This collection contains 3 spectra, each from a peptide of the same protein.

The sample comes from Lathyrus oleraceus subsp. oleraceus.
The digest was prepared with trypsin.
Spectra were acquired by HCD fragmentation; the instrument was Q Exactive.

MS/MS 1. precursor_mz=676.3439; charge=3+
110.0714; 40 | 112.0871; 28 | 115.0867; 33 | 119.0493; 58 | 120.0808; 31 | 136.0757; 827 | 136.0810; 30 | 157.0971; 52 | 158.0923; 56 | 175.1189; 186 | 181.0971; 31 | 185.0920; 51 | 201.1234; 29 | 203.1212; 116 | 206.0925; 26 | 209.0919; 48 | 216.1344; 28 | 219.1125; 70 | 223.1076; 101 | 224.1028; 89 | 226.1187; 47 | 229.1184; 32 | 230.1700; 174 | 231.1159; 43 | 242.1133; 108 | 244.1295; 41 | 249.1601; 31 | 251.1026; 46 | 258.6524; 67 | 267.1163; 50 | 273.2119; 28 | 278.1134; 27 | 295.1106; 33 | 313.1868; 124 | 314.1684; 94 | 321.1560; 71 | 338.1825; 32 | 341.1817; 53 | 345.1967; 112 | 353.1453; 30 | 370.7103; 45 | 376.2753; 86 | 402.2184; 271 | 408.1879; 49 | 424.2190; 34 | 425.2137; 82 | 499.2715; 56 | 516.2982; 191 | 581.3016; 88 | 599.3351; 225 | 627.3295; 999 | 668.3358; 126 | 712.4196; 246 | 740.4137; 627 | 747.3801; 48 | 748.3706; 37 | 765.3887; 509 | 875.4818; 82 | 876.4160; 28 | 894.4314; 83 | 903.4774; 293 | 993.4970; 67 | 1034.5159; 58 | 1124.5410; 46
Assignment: (+229.16)-DGPQLYMVEPSGVSYR (confident, 99%)
Matched peaks:
112.09	Imm-R-NH3
136.08	Imm-Y
157.10	internal GV
158.09	y1-NH3
175.12	y1
185.09	internal PS
201.12	internal VE-CO
203.12	internal MV-CO
223.11	internal SY-CO
224.10	internal PSG-H2O
226.12	internal PQ
229.12	internal VE
230.17	cleaved tag
231.12	internal MV
242.11	internal PSG
244.13	internal SGV
251.10	internal SY
267.12	internal YM-CO
295.11	internal YM
321.16	y2-NH3
338.18	y2
341.18	internal PSGV
345.20	b1
402.22	b2
408.19	y3-NH3
425.21	y3
499.27	b3
581.30	y5
599.34	a4
627.33	b4
668.34	y6
712.42	a5
740.41	b5
747.38	y7-H2O
765.39	y7
875.48	a6
876.42	y8-H2O
894.43	y8
903.48	b6
993.50	y9
1034.52	b7
1124.54	y10

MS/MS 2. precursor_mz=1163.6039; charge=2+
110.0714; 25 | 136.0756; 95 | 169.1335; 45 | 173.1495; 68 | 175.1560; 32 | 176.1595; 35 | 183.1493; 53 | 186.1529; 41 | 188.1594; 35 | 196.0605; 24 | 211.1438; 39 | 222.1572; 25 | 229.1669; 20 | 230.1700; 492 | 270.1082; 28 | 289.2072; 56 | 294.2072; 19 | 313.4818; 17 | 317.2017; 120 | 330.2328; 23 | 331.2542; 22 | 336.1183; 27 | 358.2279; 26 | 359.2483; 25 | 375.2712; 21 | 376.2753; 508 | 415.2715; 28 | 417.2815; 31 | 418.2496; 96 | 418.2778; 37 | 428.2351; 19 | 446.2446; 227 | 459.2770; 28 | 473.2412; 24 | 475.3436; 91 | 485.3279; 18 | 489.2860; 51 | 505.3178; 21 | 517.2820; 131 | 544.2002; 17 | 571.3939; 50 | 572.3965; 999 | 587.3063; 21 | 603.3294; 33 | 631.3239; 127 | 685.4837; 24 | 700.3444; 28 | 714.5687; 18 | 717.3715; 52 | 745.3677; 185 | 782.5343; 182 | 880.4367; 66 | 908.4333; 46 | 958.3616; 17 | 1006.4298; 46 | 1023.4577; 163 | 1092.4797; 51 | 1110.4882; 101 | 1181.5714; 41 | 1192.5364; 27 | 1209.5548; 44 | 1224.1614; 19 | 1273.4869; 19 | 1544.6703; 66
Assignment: (+229.16)-SEANNYDSVYGDPIPVK(+229.16) (confident, 99%)
Matched peaks:
136.08	Imm-Y
183.15	internal PI-CO
211.14	internal PI
230.17	cleaved tag
270.11	internal GDP
289.21	a1
317.20	b1
336.12	internal YGD
359.25	y1-NH3
376.28	y1
418.25	a2
428.24	b2-H2O
446.24	b2
475.34	y2
489.29	a3
517.28	b3
572.40	y3
603.33	a4
631.32	b4
685.48	y4
717.37	a5
745.37	b5
782.53	y5
880.44	a6
908.43	b6
1006.43	b7-NH3
1023.46	b7
1092.48	b8-H2O
1110.49	b8
1192.54	b9-NH3
1209.55	b9
1544.67	b12

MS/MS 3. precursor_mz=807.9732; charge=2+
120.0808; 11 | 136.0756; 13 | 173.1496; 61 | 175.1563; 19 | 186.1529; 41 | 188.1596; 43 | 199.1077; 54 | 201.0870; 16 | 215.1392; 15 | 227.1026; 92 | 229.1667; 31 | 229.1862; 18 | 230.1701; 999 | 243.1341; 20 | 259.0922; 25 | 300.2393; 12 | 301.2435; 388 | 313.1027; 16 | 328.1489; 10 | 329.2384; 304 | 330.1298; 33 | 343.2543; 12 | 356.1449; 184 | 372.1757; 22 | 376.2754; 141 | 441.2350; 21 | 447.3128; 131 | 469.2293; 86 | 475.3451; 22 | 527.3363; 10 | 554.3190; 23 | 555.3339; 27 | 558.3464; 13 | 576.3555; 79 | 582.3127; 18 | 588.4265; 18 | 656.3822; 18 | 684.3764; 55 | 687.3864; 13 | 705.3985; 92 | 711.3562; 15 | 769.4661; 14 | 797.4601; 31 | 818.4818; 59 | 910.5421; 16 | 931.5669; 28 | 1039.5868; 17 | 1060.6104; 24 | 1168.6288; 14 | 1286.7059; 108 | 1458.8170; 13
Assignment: (+229.16)-VPEELLEEAK(+229.16) (confident, 99%)
Matched peaks:
199.11	internal PE-CO
201.09	internal EA
215.14	internal EL-CO
227.10	internal PE
230.17	cleaved tag
243.13	internal EL
259.09	internal EE
301.24	a1
329.24	b1
330.13	internal EEA
356.14	internal PEE
372.18	internal EEL
376.28	y1
447.31	y2
469.23	internal PEEL
527.34	a3
555.33	b3
558.35	y3-H2O
576.36	y3
582.31	internal PEELL
656.38	a4
684.38	b4
687.39	y4-H2O
705.40	y4
711.36	internal PEELLE
769.47	a5
797.46	b5
818.48	y5
910.54	b6
931.57	y6
1039.59	b7
1060.61	y7
1168.63	b8
1286.71	y9

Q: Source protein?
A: Proteasome subunit alpha type (KIW84_012258, A0A9D5BHA0, Pisum sativum).

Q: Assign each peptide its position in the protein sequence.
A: SEANNYDSVYGDPIPVK (117-133), DGPQLYMVEPSGVSYR (167-182), VPEELLEEAK (250-259).

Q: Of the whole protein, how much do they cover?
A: 43 out of 272 residues (16%).